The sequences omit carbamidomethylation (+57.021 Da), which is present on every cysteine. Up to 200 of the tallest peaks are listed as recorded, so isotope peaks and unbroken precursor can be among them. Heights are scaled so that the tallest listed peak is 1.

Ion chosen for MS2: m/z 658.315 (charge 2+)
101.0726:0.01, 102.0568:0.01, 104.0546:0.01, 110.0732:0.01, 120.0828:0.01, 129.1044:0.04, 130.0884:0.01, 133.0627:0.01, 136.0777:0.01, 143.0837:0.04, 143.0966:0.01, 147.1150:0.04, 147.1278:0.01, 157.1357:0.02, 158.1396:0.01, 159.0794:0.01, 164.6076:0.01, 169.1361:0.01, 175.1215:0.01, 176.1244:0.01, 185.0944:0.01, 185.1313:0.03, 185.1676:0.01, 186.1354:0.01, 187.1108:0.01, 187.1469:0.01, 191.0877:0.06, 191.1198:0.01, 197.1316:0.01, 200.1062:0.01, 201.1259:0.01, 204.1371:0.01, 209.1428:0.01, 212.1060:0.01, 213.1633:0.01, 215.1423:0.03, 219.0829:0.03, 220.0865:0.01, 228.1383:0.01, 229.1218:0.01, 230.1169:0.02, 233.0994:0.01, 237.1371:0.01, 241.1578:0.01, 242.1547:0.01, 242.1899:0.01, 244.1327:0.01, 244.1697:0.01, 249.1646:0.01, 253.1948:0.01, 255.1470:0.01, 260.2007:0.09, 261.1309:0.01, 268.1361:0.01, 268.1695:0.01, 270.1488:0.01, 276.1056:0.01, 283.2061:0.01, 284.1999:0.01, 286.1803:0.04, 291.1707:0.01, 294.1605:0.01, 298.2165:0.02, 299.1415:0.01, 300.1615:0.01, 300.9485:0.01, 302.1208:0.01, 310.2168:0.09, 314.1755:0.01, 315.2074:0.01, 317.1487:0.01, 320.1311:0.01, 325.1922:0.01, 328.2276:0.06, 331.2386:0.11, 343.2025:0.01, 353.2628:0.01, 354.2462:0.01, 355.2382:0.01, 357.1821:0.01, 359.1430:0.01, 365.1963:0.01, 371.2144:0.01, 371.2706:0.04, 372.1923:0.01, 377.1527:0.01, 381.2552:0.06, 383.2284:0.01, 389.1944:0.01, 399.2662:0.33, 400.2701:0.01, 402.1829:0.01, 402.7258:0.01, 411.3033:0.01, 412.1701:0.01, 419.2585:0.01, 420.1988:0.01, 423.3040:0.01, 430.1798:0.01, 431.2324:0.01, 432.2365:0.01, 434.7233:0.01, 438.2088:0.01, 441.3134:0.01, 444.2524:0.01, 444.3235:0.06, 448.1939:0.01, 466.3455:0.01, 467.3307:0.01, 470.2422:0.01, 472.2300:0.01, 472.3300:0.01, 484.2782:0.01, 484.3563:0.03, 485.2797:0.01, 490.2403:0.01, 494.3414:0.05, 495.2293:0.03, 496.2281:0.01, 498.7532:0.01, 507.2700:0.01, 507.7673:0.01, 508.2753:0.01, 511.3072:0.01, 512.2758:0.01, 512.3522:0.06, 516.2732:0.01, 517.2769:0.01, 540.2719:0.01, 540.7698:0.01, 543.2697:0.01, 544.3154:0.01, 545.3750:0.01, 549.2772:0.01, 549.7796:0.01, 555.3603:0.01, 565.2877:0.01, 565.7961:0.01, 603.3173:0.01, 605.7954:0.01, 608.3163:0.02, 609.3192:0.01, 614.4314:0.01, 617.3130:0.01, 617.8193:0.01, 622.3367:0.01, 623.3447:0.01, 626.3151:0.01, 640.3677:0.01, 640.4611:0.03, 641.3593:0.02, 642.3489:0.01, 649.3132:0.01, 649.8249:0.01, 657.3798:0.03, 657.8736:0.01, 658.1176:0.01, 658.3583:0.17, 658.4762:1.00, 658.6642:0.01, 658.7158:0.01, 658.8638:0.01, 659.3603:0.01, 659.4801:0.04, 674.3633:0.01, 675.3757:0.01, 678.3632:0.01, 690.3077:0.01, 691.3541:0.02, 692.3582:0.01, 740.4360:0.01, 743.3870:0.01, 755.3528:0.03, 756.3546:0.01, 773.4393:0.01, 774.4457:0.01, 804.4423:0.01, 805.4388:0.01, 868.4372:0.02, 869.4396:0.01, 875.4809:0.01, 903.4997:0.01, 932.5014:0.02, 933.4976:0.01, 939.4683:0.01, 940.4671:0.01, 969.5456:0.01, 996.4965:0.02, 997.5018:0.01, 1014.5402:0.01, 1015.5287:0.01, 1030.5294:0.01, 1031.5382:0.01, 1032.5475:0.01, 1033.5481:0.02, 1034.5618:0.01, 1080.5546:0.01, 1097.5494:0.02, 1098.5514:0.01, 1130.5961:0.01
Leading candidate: SMTGALM(ox)LGM(ox)SGK
Confidence in the match: 99%
Runners-up: -
Molecular formula: C52H94N14O19S3
Calculated monoisotopic mass: 1314.5982 Da
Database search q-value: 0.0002
Source protein: 33 kDa chaperonin (hslO, A0A1D2KFB8)
Residues: 46-58
Residues whose order the peaks leave open: S1-M2
Peak annotations: 104.0546 imm(M), 129.1044 y1-H2O, 130.0884 y1-NH3, 147.1150 y1, 187.1108 y2-NH3, 191.0877 a2, 204.1371 y2, 219.0829 b2, 220.0865 b2 isotope, 291.1707 y3, 302.1208 b3-H2O, 320.1311 b3, 359.1430 b4-H2O, 377.1527 b4, 402.7258 y8-CH4SO++, 420.1988 y4-H2O, 430.1798 b5-H2O, 431.2324 y5-CH4SO, 432.2365 y5-CH4SO isotope, 434.7233 y8++, 438.2088 y4, 448.1939 b5, 470.2422 y9++, 490.2403 y10-NH3++, 495.2293 y5, 496.2281 y5 isotope, 498.7532 y10++, 517.2769 y11-CH4SO++, 540.2719 y11-H2O++, 540.7698 y11-H2O++ isotope, 543.2697 b6-H2O, 544.3154 y6-CH4SO, 549.2772 y11++, 549.7796 y11++ isotope, 605.7954 y12-H2O++, 608.3163 y6, 609.3192 y6 isotope, 626.3151 prec-CH4SO++, 649.3132 prec-H2O++, 690.3077 b7-H2O, 691.3541 y7-CH4SO, 692.3582 y7-CH4SO isotope, 755.3528 y7, 756.3546 y7 isotope, 804.4423 y8-CH4SO, 805.4388 y8-CH4SO isotope, 868.4372 y8, 869.4396 y8 isotope, 875.4809 y9-CH4SO, 932.5014 y10-CH4SO, 933.4976 y10-CH4SO isotope, 939.4683 y9, 940.4671 y9 isotope, 996.4965 y10, 997.5018 y10 isotope, 1033.5481 y11-CH4SO, 1097.5494 y11, 1098.5514 y11 isotope

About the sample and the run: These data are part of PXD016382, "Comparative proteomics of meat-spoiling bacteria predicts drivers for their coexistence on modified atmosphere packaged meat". Recorded for this sample: material: bacterial cells; medium: meat simulation medium; time: exponential growth phase. Proteolytic enzyme: trypsin. Setup: Q Exactive HF-X, HCD.